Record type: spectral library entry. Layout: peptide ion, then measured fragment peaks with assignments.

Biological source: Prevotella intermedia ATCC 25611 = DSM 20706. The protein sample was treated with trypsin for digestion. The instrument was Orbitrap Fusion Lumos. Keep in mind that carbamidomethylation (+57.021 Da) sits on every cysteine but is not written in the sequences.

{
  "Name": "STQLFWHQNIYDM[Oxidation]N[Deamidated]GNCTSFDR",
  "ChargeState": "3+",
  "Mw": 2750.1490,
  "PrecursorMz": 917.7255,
  "MZ": [1496.535,1479.548,1432.543,1418.683,1333.483,1269.480,1255.625,1218.452,1154.454,1142.540,1071.419,1054.396,1053.408,1051.526,1028.489,1026.411,1025.417,995.400,956.391,939.370,937.432,933.487,900.450,899.370,872.443,826.402,785.326,713.317,625.295,617.909,609.731,599.276,577.299,566.247,524.248,493.253,471.217,465.256,437.216,430.231,389.219,380.169,324.146,317.146,299.135,290.148,266.125,263.069,242.150,214.155,189.087,178.248,175.119,171.076,161.092,159.092,147.113,143.081,136.076,129.102,129.066,120.081,116.071,110.071],
  "rel": [13.0,9.0,26.6,9.4,13.3,37.6,26.5,22.2,35.1,31.0,84.9,9.3,14.7,11.4,11.7,13.5,12.3,8.9,100.0,9.2,11.2,11.7,8.4,20.2,9.4,17.9,25.6,13.6,40.7,8.3,10.1,11.2,9.5,9.5,35.2,10.5,10.0,9.0,10.7,17.2,11.7,12.1,20.0,31.2,33.6,8.9,12.4,12.4,11.9,15.4,11.0,11.7,45.7,32.4,18.1,10.1,8.3,13.3,43.0,15.0,8.7,18.0,14.5,18.8],
  "label": ["y12","","y12-CH4SO","b11","y11","y11-CH4SO","b10","y10","y10-CH4SO","b9","y9","y9-NH3","y9-H2O","","b8","","","","y8","y8-NH3","","","","y7","","","y6","","y5","","y10++","int FWHQ","b5","int WHQN","y4","int HQNI","int FWH","","y3","b4","int QLF","int HQN","int WH","b3","b3-H2O","y2","int HQ","int DM[Oxidation]","int QL","int QL-CO","b2","","y1","b2-H2O","a2","imm. W","","","imm. Y","","","imm. F","","imm. H"]
}
Confidence: very high, 99%